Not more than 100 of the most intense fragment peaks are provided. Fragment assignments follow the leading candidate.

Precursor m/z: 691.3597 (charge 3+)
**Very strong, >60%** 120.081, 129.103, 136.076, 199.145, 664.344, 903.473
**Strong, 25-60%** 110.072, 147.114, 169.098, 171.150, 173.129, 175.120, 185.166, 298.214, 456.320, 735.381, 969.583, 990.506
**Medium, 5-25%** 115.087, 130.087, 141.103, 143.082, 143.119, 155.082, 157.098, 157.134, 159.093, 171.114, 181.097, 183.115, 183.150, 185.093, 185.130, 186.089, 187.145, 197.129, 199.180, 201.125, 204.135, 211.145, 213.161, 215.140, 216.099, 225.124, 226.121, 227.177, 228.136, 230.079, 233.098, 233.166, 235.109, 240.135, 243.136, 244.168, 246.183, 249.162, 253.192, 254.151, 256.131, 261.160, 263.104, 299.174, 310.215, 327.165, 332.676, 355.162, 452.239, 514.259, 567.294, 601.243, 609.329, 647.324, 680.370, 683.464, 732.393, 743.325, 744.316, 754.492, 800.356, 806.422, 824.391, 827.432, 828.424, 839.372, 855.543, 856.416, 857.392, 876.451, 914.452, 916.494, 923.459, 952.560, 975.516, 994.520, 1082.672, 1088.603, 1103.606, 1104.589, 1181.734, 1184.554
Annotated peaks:
y6: 664.344
immonium Y: 136.076
y9: 903.473
y1: 175.120
y10: 990.506
y7: 735.381
y8: 806.422
internal PAA: 240.135
b7: 743.325
b8: 856.416
internal SPA: 256.131
y5: 567.294
a2: 115.087
y6++: 332.676
y9++: 452.239
b2: 143.082
b5: 514.259
y6-NH3: 647.324
Peptide call: AALEENDILISPAAPSAAYR (99%)
PTMs: none | Monoisotopic mass: 2071.0586 Da | Precursor mass error: -0.6 ppm | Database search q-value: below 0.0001 | Precursor neutral mass: 2071.057 Da | Order not shown by the fragments: L3-E5, N6-D7, S16-Y19

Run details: The digestion used trypsin. Fragmentation technique: HCD.